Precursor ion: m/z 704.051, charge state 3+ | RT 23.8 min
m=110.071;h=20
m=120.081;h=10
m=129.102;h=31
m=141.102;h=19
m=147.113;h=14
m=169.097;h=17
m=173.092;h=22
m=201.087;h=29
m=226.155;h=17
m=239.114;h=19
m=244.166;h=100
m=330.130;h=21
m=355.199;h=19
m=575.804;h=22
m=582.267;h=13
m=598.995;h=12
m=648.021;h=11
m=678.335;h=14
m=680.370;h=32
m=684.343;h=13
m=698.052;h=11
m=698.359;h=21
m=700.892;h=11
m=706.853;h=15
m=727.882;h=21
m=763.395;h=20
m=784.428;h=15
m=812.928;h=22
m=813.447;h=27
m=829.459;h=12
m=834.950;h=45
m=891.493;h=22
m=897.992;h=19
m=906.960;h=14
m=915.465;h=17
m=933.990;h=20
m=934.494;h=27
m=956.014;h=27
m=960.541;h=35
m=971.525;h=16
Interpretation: APFHEKPNTKFDIVIEPK - 99%
Mods: none; Elemental formula: C99H152N24O27; Theoretical neutral mass: 2109.1259 Da; Neutral mass: 2109.131 Da; Residues the ladder does not order: P7-K10, F11-D12, I15-E16
Ion assignments:
110.071,immonium H
120.081,immonium F
129.102,y1-H2O
141.102,a2
147.113,y1
169.097,b2
226.155,y2-H2O
244.166,y2
355.199,y3-H2O
575.804,b10++
582.267,b5
598.995,y15+++
648.021,y16+++
680.370,y17+++
698.052,precursor-H2O+++
700.892,y12++
706.853,b12++
763.395,b13++
812.928,b14++
829.459,y14++
897.992,y15++
933.990,b16++
934.494,b16++ 13C
960.541,y8
971.525,y16++

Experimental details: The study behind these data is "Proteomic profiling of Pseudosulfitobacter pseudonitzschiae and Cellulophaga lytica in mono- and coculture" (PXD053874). The study's record names Cellulophaga lytica and Pseudosulfitobacter pseudonitzschiae. Sample details: material: cells from agar colonies; medium: RMAR agar (1.2% agar). The proteins had been digested by trypsin. Spectra from Orbitrap Exploris 480, fragmentation method HCD.